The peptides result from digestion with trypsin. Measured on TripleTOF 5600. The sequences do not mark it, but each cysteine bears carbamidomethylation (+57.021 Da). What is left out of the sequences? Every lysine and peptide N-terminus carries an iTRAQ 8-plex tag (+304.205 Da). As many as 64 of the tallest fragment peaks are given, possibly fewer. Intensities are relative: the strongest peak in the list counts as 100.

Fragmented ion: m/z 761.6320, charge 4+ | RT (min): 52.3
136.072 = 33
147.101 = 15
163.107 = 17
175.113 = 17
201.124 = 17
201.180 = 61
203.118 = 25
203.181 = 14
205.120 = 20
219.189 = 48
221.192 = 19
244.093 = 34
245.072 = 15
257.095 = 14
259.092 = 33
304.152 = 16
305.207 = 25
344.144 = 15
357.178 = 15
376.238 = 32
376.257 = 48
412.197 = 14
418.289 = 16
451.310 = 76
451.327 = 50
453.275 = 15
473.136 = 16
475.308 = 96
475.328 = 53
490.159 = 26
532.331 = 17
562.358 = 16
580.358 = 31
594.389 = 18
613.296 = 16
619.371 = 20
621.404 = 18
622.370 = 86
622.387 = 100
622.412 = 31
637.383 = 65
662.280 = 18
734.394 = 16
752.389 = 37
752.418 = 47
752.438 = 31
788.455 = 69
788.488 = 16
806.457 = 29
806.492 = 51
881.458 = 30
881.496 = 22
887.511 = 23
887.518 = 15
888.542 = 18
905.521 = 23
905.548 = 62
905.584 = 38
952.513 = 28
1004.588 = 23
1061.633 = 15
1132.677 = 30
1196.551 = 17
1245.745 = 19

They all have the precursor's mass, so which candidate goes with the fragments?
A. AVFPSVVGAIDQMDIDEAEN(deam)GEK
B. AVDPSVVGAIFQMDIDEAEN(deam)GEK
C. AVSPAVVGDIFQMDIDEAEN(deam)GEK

Choose A, AVFPSVVGAIDQMDIDEAEN(deam)GEK.

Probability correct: 98%
Identified fragments: 622.387: b3; 451.310: y1; 788.455: b5-H2O; 637.383: y3; 905.548: b6; 376.257: b1; 752.418: y4; 580.358: y2; 1132.677: b9; 881.458: y5; 806.457: b5; 490.159: internal DQMD; 619.371: y3-H2O; 1245.745: b10; 594.389: a3; 1196.551: y8; 734.394: y4-H2O; 562.358: y2-H2O; 357.178: internal IDQ; 887.518: b6-H2O; 344.144: internal DID; 1061.633: b8